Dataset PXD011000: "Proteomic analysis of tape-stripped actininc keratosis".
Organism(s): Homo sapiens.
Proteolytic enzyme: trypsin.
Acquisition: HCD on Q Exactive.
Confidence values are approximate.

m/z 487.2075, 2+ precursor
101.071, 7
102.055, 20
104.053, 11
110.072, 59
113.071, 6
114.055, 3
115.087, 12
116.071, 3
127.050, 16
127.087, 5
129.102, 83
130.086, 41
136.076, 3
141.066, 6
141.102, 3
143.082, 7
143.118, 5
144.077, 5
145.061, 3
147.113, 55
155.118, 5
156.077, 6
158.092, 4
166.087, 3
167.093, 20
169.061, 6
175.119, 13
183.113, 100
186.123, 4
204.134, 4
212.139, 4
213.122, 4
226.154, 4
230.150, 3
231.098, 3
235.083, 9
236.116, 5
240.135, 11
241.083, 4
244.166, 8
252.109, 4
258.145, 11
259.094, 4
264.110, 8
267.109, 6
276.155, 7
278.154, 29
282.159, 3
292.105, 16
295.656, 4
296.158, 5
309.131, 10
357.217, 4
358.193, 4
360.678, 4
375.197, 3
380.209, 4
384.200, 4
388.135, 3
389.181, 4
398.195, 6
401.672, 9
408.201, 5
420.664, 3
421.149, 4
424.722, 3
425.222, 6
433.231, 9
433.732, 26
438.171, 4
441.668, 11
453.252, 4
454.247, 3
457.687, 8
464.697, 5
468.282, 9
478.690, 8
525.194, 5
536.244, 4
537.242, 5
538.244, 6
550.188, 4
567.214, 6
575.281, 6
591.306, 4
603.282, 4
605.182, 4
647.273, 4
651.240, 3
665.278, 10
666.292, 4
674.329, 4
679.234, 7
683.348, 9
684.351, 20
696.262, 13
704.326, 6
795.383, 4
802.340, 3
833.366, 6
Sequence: [Carbamidomethyl]-NHEEEMK
Certainty: fairly confident
Precursor mass error: +3.4 ppm; Bond coverage: 6 of 6; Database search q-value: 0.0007; Observed mass: 972.400 Da; Residues whose order the peaks leave open: none
Annotated peaks: immonium E 102.055, immonium M 104.053, immonium H 110.072, y1-H2O+ 129.102, y1-NH3+ 130.086, a1+ 144.077, y1+ 147.113, y2+ 278.154, b2-NH3+ 292.105, b2+ 309.131, int EEE 388.135, y3-H2O+ 389.181, y6++ 401.672, b3-NH3+ 421.149, b3+ 438.171, precursor-NH3++ 478.690, int HEEE 525.194, y4+ 536.244, b4-NH3+ 550.188, b4+ 567.214, y5-H2O+ 647.273, y5+ 665.278, b5-NH3+ 679.234, b5+ 696.262, y6+ 802.340